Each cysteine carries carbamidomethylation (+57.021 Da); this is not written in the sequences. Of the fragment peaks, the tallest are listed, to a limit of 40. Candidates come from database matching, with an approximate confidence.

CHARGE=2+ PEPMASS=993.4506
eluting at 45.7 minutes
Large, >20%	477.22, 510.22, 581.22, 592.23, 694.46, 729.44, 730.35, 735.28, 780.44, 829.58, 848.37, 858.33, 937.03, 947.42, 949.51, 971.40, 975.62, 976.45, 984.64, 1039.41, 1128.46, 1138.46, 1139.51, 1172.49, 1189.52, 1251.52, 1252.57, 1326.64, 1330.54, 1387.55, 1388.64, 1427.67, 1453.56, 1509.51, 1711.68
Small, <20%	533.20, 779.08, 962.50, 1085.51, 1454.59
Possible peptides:
1) [Acetyl]-ATNTETHNQVLSDEEQK: very likely, 90%
Mods: acetylation on the N-terminus; Elemental formula: C80H128N24O35; Mass error: -5.4 ppm; Intensity explained: 44%; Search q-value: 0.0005; Taxon: Magallana gigas; Order not shown by the fragments: T2-N3, N8-Q9, S12-D13, Q16-K17
Fragment matches: {"y4": 533.20, "y6": 735.28, "y13 2+": 779.08, "y14 2+": 829.58, "y7": 848.37, "y16 2+": 937.03, "y8": 947.42, "prec-H2O 2+": 984.64, "b9": 1039.41, "b10": 1138.46, "b10 iso1": 1139.51, "y10-NH3": 1172.49, "y10": 1189.52, "b11": 1251.52, "b11 iso1": 1252.57, "y11": 1326.64, "y12": 1427.67, "b13": 1453.56, "b13 iso1": 1454.59, "b15": 1711.68}

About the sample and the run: Source organism: Magallana gigas. The sample was digested using trypsin. The method of fragmentation was CID. MS2 resolution: low (0.5 m/z tolerance).